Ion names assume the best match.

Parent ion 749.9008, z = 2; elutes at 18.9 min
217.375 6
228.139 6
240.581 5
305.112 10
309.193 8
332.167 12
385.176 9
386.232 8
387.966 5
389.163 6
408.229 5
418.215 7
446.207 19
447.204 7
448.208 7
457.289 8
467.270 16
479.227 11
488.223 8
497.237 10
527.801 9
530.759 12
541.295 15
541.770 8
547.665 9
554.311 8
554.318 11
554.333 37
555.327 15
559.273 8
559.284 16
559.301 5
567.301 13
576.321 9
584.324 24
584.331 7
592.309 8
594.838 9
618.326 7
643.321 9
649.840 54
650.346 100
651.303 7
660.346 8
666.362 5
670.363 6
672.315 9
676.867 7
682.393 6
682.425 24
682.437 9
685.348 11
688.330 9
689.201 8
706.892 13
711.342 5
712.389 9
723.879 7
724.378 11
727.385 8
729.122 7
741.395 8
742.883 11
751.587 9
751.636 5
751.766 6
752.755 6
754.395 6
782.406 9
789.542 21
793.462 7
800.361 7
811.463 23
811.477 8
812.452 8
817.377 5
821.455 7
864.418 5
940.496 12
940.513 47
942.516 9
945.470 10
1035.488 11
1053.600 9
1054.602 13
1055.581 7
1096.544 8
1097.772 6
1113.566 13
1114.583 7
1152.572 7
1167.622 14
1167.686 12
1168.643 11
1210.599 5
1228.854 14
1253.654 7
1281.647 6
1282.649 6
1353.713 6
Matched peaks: 554.333 y6, 682.425 y7 +K, 811.463 y8 +E, 940.513 y9 +E, 1053.600 y10 +L, 1167.622 y11 +N, 584.324 y11(2+), 649.840 y12(2+) +M, 332.167 b3 +SLM, 446.207 b4 +N, 559.284 b5 +L, 688.330 b6 +E, 817.377 b7 +E, 945.470 b8 +K, 1113.566 b10 +PA, 1210.599 b11 +P, 1281.647 b12 +A, 793.462 y8-18, 800.361 b7-17, 1096.544 b10-17, 418.215 a4, 1253.654 a12, 741.395 precursor-17(2+), 1282.649 b12 M+1
Proposed peptides:
1. SLMNLEEKPAPAAK (confidence 99%)
Modifications: none
Precursor mass error: +0.6 ppm
Bond coverage: 10 of 13
Organism: Mus musculus
Neutral mass: 1497.787 Da

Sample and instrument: Sample from Mus musculus. Conditions of this sample: material: liver; extract: endogenous peptide extract. The peptides were measured without protease digestion. The peptides were measured on timsTOF HT.